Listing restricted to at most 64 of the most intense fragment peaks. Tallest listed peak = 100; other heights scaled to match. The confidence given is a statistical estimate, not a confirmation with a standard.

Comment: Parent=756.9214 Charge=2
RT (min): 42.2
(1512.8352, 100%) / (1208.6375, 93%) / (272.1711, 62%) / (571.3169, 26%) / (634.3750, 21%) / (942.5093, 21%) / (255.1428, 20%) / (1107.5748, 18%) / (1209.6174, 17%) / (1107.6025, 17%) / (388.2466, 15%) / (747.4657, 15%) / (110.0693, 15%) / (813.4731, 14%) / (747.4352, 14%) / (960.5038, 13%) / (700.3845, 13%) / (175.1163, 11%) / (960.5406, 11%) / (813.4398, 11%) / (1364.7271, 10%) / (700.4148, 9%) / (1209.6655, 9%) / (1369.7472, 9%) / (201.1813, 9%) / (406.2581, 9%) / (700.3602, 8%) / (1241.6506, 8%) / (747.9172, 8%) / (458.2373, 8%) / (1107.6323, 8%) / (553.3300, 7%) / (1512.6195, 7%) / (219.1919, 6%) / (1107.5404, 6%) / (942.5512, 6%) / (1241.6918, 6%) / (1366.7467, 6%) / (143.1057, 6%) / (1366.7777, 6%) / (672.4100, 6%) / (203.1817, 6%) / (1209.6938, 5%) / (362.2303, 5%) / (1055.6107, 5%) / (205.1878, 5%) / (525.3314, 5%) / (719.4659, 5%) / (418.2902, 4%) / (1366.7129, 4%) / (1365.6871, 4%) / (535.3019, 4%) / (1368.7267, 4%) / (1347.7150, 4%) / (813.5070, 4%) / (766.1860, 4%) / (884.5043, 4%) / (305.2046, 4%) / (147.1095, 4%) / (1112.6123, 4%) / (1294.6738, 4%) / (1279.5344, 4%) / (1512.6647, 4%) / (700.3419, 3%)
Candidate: [iTRAQ8plex]-TFFLEIGEPR
Confidence in the match: 99%
Modifications: an iTRAQ 8-plex tag on the N-terminus; Chemical formula: C64[13C]7H109N16[15N]O19; Calculated mass: 1511.8291 Da; Precursor error: -0.6 ppm; Backbone bonds with an ion: 9 of 9; Organism: Felis catus; Precursor neutral mass: 1511.828 Da; Residues whose order the peaks leave open: none
Peaks accounted for: {"y1": 175.1163, "y2-NH3": 255.1428, "y2": 272.1711, "b1": 406.2581, "y4": 458.2373, "a2": 525.3314, "b2": 553.3300, "y5": 571.3169, "a3": 672.4100, "y6": 700.3602, "b3": 700.3845, "prec-H2O 2+": 747.9172, "y7": 813.4398, "b4": 813.4731, "b5": 942.5093, "y8": 960.5038, "b6": 1055.6107, "y9": 1107.5748, "b7": 1112.6123, "b8": 1241.6918, "prec": 1512.8352}

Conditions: Sample source (organism): Felis catus. The digest was prepared with trypsin. These spectra were measured on TripleTOF 5600.